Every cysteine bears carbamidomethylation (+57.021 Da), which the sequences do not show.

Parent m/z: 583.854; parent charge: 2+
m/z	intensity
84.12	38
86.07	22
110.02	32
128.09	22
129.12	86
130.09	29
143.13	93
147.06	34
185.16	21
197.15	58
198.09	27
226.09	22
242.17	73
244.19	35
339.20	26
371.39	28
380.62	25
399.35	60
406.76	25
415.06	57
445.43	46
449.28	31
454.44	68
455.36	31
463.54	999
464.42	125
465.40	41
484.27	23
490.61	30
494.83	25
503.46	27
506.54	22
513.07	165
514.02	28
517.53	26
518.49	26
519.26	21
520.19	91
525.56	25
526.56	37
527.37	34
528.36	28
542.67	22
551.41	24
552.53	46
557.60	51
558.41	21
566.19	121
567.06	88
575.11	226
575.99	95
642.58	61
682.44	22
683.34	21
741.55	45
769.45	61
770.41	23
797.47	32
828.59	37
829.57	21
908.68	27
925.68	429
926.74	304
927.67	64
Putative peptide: AAVPSVNKRPK [high, 99%]
PTMs: none | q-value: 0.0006 | Precursor neutral mass: 1165.693 Da | Order not fixed by the main ion series: V6-R9, P10-K11
Annotation:
84.12	38	?
86.07	22	?
110.02	32	?
128.09	22	?
129.12	86	y1-H2O
130.09	29	?
143.13	93	b2
147.06	34	?
185.16	21	?
197.15	58	?
198.09	27	?
226.09	22	?
242.17	73	b3
244.19	35	y2
339.20	26	b4
371.39	28	?
380.62	25	?
399.35	60	?
406.76	25	?
415.06	57	?
445.43	46	?
449.28	31	?
454.44	68	?
455.36	31	?
463.54	999	y8++
464.42	125	?
465.40	41	?
484.27	23	?
490.61	30	?
494.83	25	?
503.46	27	?
506.54	22	?
513.07	165	y9++
514.02	28	?
517.53	26	?
518.49	26	?
519.26	21	?
520.19	91	?
525.56	25	?
526.56	37	?
527.37	34	?
528.36	28	?
542.67	22	?
551.41	24	?
552.53	46	?
557.60	51	?
558.41	21	?
566.19	121	?
567.06	88	?
575.11	226	precursor-H2O++
575.99	95	?
642.58	61	?
682.44	22	?
683.34	21	?
741.55	45	y6
769.45	61	?
770.41	23	?
797.47	32	?
828.59	37	y7
829.57	21	y7 isotope
908.68	27	y8-NH3
925.68	429	y8
926.74	304	y8 isotope
927.67	64	?

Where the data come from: Peptides were generated by digestion with trypsin. Note that the instrument was Orbitrap Eclipse. Expect fragment mass errors of up to 0.5 m/z.